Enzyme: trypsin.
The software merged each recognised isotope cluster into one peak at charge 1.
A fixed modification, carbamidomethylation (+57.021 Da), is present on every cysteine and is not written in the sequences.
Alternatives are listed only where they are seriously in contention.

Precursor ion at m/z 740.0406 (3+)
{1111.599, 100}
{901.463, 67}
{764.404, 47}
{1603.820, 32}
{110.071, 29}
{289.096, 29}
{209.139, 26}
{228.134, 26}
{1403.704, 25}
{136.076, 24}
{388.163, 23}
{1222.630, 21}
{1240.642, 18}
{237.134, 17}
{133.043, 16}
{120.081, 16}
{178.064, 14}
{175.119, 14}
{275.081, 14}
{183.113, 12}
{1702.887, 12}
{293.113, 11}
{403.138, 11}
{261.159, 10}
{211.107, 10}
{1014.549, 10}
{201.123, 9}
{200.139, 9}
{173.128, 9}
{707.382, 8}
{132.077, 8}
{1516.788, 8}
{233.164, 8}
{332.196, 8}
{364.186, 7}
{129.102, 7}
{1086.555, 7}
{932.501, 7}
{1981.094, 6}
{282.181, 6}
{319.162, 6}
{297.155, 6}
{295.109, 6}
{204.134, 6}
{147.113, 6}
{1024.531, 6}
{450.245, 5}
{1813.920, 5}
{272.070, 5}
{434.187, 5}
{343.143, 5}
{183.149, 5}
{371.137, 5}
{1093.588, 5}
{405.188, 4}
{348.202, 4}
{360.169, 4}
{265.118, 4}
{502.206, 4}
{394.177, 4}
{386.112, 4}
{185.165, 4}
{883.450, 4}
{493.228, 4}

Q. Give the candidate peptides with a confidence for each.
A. INCQVSLYEPLHGSAVFQR
Confidence: 0.99

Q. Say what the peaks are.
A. y1 = 175.119 | y3 = 450.245 | y6 = 707.382 | y7 = 764.404 | y8 = 901.463 | y9 = 1014.549 | y10 = 1111.599 | y11 = 1240.642 | y12 = 1403.704 | y13 = 1516.788 | y14 = 1603.820 | y15 = 1702.887 | b2 = 228.134 | b3 = 388.163 | y8-H2O = 883.450 | y10-H2O = 1093.588 | y11-H2O = 1222.630 | y16-NH3 = 1813.920 | b2-NH3 = 211.107 | b3-NH3 = 371.137 | a2 = 200.139 | a3 = 360.169 | internal-SL-CO = 173.128 | internal-SL-H2O = 183.113 | internal-SL = 201.123 | internal-YE-CO = 265.118 | internal-NC = 275.081 | internal-CQ = 289.096 | internal-YE = 293.113 | internal-PLH = 348.202 | internal-SLY = 364.186 | internal-NCQ = 403.138 | internal-SLYE = 493.228 | internal-NCQV = 502.206 | immonium H = 110.071 | immonium F = 120.081 | immonium C(cam) = 133.043 | immonium Y = 136.076

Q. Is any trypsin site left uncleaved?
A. There are none.

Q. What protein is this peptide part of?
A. polyribonucleotide nucleotidyltransferase (LOC118275858, A0A9R0DPT2, Spodoptera frugiperda), residues 353 to 371 (not unique: other genes encoding it, 1).

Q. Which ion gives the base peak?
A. m/z 1111.599: y10, the last 10 residues (PLHGSAVFQR), charge 1+.